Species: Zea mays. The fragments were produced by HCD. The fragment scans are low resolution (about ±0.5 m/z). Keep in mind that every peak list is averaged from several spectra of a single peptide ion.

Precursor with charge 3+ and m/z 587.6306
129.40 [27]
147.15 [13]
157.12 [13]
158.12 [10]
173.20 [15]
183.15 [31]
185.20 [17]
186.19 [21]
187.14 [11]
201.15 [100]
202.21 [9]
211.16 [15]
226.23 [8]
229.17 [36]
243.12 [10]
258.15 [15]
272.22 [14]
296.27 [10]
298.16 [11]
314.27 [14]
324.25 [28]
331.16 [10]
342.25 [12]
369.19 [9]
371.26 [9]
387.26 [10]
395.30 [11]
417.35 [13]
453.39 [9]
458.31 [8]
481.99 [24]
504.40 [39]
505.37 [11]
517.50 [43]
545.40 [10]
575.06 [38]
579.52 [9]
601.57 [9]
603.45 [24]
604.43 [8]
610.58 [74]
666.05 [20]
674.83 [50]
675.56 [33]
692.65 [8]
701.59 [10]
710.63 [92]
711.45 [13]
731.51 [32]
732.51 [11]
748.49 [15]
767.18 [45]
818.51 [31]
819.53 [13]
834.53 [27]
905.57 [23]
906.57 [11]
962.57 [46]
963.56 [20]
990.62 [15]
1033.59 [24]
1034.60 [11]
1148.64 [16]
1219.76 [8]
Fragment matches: 147.15: y_1 +K, 417.35: y_4 +GGR, 504.40: y_5 +S, 603.45: y_6 +V, 731.51: y_8 +GA, 818.51: y_9 +S, 905.57: y_10 +S, 453.39: y_10²⁺, 962.57: y_11 +G, 481.99: y_11²⁺, 1033.59: y_12 +A, 517.50: y_12²⁺, 1148.64: y_13 +D, 575.06: y_13²⁺, 1219.76: y_14 +A, 610.58: y_14²⁺, 674.83: y_15²⁺ +E, 710.63: y_16²⁺ +A, 767.18: y_17²⁺ +I, 229.17: b_2 +EV, 342.25: b_3 +I, 601.57: y_14-H2O²⁺, 666.05: y_15-H2O²⁺, 211.16: b_2-H2O, 324.25: b_3-H2O, 395.30: b_4-H2O, 692.65: b_16-H2O²⁺, 201.15: a_2, 314.27: a_3, 701.59: b_16²⁺ or y_16-H2O²⁺, 505.37: y_5+i, 604.43: y_6+i, 732.51: y_8+i, 819.53: y_9+i, 906.57: y_10+i, 963.56: y_11+i, 1034.60: y_12+i
Candidate peptides:
- EVIAEADAGSSGAVSGGRK (confident)
PTMs: none
Residues whose order the peaks leave open: E1-V2, G12-A13, G16-R18